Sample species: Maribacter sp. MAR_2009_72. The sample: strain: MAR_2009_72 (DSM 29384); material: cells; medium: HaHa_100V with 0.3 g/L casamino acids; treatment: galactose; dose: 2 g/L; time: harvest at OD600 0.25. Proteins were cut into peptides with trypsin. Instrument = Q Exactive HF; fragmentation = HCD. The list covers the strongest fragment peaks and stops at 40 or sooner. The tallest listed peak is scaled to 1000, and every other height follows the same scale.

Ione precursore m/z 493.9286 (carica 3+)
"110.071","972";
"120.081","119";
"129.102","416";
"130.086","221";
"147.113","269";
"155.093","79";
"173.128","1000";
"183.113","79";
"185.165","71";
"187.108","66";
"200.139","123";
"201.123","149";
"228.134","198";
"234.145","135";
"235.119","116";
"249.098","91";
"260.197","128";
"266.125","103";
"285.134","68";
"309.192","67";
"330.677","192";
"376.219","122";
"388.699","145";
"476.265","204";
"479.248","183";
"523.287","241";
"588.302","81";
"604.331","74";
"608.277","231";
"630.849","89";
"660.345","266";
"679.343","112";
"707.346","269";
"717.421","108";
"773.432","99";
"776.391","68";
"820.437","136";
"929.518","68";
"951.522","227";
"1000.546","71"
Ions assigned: 110.071 (immonium H), 129.102 (y1-H2O), 147.113 (y1), 707.346 (b7), 660.345 (y6), 523.287 (y5), 608.277 (b6), 130.086 (y1-NH3), 228.134 (internal-VAG), 330.677 (y6 2+), 479.248 (b9 2+), 820.437 (b8), 234.145 (y2), 376.219 (y4), 120.081 (immonium F), 266.125 (b2), 773.432 (y7), 249.098 (b2-NH3), 588.302 (b11 2+), 929.518 (y9), 285.134 (internal-HF)
Candidate peptides:
#1 HQDVAGVIHFAASK - confident, 99%
Theoretical neutral mass: 1478.7630 Da
Error: +0.6 ppm
Share of listed intensity explained: 60%
Bond coverage: 10 of 13
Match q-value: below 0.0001
Residues the ladder does not order: H1-Q2, D3-A5